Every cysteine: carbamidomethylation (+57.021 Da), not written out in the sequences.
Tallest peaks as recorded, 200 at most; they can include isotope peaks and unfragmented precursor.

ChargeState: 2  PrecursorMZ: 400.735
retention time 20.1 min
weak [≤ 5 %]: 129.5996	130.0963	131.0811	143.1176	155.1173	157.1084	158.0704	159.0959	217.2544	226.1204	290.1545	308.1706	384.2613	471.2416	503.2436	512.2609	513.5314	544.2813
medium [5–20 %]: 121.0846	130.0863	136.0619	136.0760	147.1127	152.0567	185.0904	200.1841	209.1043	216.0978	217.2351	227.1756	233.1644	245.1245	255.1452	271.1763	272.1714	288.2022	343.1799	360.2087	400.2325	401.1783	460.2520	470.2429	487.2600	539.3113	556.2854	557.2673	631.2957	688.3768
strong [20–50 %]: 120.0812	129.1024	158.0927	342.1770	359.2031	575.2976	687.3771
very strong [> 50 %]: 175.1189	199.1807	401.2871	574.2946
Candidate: LLSQPSR, 45%; else ILNTSPR, 45%
More than one sequence is compatible with the scan.
Measured neutral mass: 799.455 Da
Assigned peaks under the best match: y1 = 175.12; y3 = 359.20; y4 = 487.26; y5 = 574.29; y6 = 687.38; b2 = 227.18; b5 = 539.31; y1-H2O = 157.11; y1-NH3 = 158.09; y2-NH3 = 245.12; y3-NH3 = 342.18; y5-H2O = 556.29; y5-NH3 = 557.27; a2 = 199.18; PS internal = 185.09; SQ internal = 216.10; QP internal = 226.12; y1-NH3 iso1 = 159.10; a2 iso1 = 200.18; y3-NH3 iso1 = 343.18; y3 iso1 = 360.21; y5 iso1 = 575.30; y6 iso1 = 688.38

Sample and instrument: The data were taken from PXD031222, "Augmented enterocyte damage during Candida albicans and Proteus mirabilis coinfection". Species listed for the study: Candida albicans and Proteus mirabilis HI4320. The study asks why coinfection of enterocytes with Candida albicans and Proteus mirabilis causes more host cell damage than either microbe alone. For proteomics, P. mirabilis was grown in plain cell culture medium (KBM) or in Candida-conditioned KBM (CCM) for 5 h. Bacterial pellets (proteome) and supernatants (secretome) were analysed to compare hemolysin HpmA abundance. The sample: strain: HI4320; medium: KBM cell culture medium; treatment: none (unconditioned medium); time: 5 h. Proteins were digested with trypsin. Recorded on Q Exactive HF.